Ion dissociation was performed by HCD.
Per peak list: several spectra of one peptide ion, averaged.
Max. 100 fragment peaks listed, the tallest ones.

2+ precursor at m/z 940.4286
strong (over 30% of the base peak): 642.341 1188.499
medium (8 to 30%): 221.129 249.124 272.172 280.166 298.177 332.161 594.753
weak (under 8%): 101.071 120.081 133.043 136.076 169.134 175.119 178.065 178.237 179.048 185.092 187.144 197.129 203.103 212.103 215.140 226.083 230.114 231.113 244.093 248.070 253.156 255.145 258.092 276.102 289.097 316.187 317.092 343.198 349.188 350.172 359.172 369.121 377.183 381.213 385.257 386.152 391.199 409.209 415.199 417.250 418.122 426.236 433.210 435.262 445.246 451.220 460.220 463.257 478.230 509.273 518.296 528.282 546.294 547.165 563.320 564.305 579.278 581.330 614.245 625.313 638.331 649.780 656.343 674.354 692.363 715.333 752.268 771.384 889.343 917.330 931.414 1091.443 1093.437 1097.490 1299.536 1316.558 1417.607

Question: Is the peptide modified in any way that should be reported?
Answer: Modified: yes (carbamidomethylation on C8, carbamidomethylation on C9 and carbamidomethylation on C12).

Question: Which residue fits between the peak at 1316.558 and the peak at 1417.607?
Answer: Measured gap 101.049 versus residue mass 101.048: a match to threonine (T).

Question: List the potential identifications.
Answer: LTTFTQPC(cam)C(cam)EPC(cam)LPR
Match confidence: 99%

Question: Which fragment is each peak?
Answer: immonium Q 101.071 | immonium F 120.081 | immonium C(cam) 133.043 | y(1) 175.119 | internal TT-H2O 185.092 | a(2) 187.144 | b(2)-H2O 197.129 | internal TT 203.103 | internal TQ-H2O 212.103 | b(2) 215.140 | internal TF-CO 221.129 | internal TQ 230.114 | internal TF-H2O 231.113 | internal TF 249.124 | y(2)-NH3 255.145 | internal PC(cam) 258.092 | y(2) 272.172 | b(3)-H2O 298.177 | b(3) 316.187 | internal TTF-H2O 332.161 | internal TTF 350.172 | internal FTQ-H2O 359.172 | internal FTQ 377.183 | y(3) 385.257 | internal QPC(cam) 386.152 | internal PC(cam)C(cam) 418.122 | a(4) 435.262 | b(4)-H2O 445.246 | internal TTFT 451.220 | b(4) 463.257 | internal TFTQ 478.230 | b(5)-H2O 546.294 | internal PC(cam)C(cam)E 547.165 | b(5) 564.305 | y(9)++ 594.753 | y(5)-NH3 625.313 | y(5) 642.341 | y(10)-H2O++ 649.780 | b(6)-H2O 674.354 | b(6) 692.363 | y(6) 771.384 | y(7) 931.414 | y(8) 1091.443 | y(9) 1188.499 | y(10)-NH3 1299.536 | y(10) 1316.558 | y(11) 1417.607

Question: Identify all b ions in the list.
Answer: b2, b3, b4, b5 and b6.

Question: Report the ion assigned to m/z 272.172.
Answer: The identity of the m/z 272.172 peak is y(2): the last 2 residues (PR), charge 1+.

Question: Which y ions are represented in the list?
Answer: y1, y2, y3, y5, y6, y7, y8, y9, y10 and y11.

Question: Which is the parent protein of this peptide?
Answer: Keratin-associated protein 3-2 (KRTAP3-2, Q9BYR7), residues 82 to 96 (not unique: other genes encoding it, 1).